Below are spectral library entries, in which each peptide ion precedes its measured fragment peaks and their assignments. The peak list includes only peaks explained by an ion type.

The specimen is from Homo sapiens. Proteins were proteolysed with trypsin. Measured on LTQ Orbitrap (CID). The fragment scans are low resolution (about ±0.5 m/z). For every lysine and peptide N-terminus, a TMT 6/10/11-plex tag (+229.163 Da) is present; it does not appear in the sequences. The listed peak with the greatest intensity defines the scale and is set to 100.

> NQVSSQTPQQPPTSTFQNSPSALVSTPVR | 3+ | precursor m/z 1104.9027
371.14 : 8 y3, 559.21 : 18 y5, 560.27 : 3 y5 iso1, 571.26 : 4 b3, 658.35 : 15 y6 or b4
745.44 : 2 b5, 771.44 : 6 y7, 772.41 : 2 y7 iso1, 873.38 : 14 b6, 874.43 : 6 b6 iso1
974.48 : 48 b7, 975.55 : 28 b7 iso1, 984.71 : 9 y19-H2O^2+, 993.49 : 94 y19^2+, 1026.54 : 17 y10
1027.50 : 9 y10 iso1, 1057.79 : 17 y20^2+, 1113.64 : 7 y11, 1114.61 : 5 y11 iso1, 1144.40 : 16 b19^2+
1170.57 : 95 y22^2+, 1199.55 : 13 b9, 1200.53 : 6 b9 iso1, 1284.79 : 2 y24^2+, 1309.70 : 3 b10-H2O
1310.65 : 8 b10-NH3, 1327.62 : 100 b10, 1328.69 : 80 b10 iso1, 1355.74 : 3 y13, 1378.08 : 30 b24^2+
1463.21 : 10 b26-H2O^2+ or b26-NH3^2+, 1502.69 : 3 y14, 1603.75 : 2 y15, 1622.73 : 3 b13, 1985.96 : 5 y19
1986.88 : 4 y19 iso1
Certainty: almost certain, 99%